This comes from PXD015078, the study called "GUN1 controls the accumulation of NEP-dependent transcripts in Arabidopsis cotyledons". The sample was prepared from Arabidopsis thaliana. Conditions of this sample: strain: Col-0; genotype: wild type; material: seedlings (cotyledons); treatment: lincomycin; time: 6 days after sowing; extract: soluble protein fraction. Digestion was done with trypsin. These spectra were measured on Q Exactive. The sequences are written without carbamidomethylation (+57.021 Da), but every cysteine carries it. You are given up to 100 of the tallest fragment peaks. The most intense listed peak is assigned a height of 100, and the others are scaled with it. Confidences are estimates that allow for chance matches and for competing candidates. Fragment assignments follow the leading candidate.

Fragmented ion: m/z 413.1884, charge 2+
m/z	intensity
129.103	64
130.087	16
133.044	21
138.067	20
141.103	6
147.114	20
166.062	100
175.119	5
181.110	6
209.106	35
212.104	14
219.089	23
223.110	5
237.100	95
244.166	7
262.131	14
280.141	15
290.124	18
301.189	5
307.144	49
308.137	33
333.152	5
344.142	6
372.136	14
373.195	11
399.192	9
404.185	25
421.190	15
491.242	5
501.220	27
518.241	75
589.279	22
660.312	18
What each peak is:
129.103 y1-H2O
130.087 y1-NH3
133.044 immonium C(cam)
138.067 a1
147.114 y1
166.062 b1
209.106 a2
212.104 int(PN)
219.089 b2-H2O
237.100 b2
280.141 a3
290.124 b3-H2O
307.144 y2
308.137 b3
372.136 int(PNC)
404.185 parent-H2O^2+
421.190 y3
501.220 b5-H2O
518.241 y4
589.279 y5
660.312 y6
Putative peptide: [Formyl]-HAAPNCK
Probability correct: 90%
PTMs: formylation on the N-terminus
Molecular formula: C33H52N12O11S
Backbone bonds with an ion: 6 of 6
Neutral mass: 824.362 Da
Order not shown by the fragments: none